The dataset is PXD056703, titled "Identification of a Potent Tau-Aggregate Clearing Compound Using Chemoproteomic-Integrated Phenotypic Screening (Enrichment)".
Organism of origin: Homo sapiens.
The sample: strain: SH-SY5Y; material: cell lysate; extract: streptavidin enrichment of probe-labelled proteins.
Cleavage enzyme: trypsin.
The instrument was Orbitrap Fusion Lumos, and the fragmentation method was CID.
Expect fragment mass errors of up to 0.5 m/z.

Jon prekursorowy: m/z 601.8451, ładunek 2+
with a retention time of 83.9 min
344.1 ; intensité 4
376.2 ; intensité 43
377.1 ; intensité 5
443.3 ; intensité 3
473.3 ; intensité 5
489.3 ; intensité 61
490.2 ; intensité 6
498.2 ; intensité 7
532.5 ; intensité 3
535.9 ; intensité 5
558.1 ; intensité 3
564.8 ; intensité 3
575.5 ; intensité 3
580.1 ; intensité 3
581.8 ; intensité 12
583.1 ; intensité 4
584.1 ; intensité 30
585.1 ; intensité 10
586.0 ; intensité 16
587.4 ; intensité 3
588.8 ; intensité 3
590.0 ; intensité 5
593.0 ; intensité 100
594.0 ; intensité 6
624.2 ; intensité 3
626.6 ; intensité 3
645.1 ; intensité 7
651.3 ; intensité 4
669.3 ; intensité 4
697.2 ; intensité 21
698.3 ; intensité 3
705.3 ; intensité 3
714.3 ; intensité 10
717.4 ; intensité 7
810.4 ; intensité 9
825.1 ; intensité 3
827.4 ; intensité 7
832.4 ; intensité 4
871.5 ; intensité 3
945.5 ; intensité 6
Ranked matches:
1) QELDDILK(tmt): confident, 98%
Molecular formula: C50[13C]4H92N11[15N]O18 | Intensity explained: 75% | Backbone bonds with an ion: 5 of 7
Annotated peaks: 376.2 is y1, 377.1 is y1 13C, 473.3 is y6(2+), 489.3 is y2, 490.2 is y2 13C, 583.1 is b5-18, 584.1 is b5-17, 585.1 is b5-17 13C, 593.0 is precursor-18(2+), 697.2 is b6-17, 698.3 is b6-17 13C, 714.3 is b6, 717.4 is y4, 810.4 is b7-17, 827.4 is b7, 832.4 is y5, 945.5 is y6